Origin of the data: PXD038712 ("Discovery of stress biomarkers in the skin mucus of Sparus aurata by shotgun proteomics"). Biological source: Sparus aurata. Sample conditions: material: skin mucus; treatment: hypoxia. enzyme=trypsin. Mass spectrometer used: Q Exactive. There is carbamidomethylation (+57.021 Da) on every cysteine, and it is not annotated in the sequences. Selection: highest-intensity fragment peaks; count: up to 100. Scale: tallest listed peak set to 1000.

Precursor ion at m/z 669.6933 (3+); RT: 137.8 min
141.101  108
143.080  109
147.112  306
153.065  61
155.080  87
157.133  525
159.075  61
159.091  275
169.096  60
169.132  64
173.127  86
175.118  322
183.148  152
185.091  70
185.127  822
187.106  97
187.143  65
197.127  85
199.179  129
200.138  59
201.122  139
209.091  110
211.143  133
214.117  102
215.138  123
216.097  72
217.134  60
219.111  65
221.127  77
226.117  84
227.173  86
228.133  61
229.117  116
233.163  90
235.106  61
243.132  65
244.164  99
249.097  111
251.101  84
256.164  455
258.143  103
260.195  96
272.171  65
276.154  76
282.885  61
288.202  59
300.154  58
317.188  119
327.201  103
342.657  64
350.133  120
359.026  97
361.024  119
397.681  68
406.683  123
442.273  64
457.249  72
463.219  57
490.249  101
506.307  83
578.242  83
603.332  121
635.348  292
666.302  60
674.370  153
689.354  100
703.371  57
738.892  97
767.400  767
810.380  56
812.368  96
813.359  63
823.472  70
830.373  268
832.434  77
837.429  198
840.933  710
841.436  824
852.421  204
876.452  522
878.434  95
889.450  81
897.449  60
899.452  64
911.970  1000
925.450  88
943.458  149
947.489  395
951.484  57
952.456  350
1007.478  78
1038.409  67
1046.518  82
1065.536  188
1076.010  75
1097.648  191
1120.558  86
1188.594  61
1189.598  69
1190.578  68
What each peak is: 175.118 -> y1, 288.202 -> y2, 506.307 -> y4, 635.348 -> y5, 878.434 -> y7, 1007.478 -> y8, 1120.558 -> y9, 689.354 -> y11 2+, 738.892 -> y12 2+, 767.400 -> y13 2+, 840.933 -> y14 2+, 876.452 -> y15 2+, 911.970 -> y16 2+, 947.489 -> y17 2+, 185.127 -> b2, 256.164 -> b3, 327.201 -> b4, 157.133 -> a2, 143.080 -> int. AA, 173.127 -> int. VT-CO, 201.122 -> int. VT, 214.117 -> int. AAA, 215.138 -> int. LE-CO, 219.111 -> int. AF, 243.132 -> int. LE, 258.143 -> int. GVT, 841.436 -> y14 2+ isotope
Plausible peptides:
  LAAAFGVTRLEQDEFALR	0.99
Intensity explained: 52% | Bonds covered: 14 of 17 | Residues the ladder does not order: T8-R9, Q12-D13, F15-A16
Another precursor seems to contribute: QHFTSTQLLDYALDVEK (3+), giving 147.112 -> y1, 276.154 -> y2, 490.249 -> y4, 603.332 -> y5, 674.370 -> y6, 830.373 -> b7, 837.429 -> y7, 943.458 -> b8, 952.456 -> y8, 1065.536 -> y9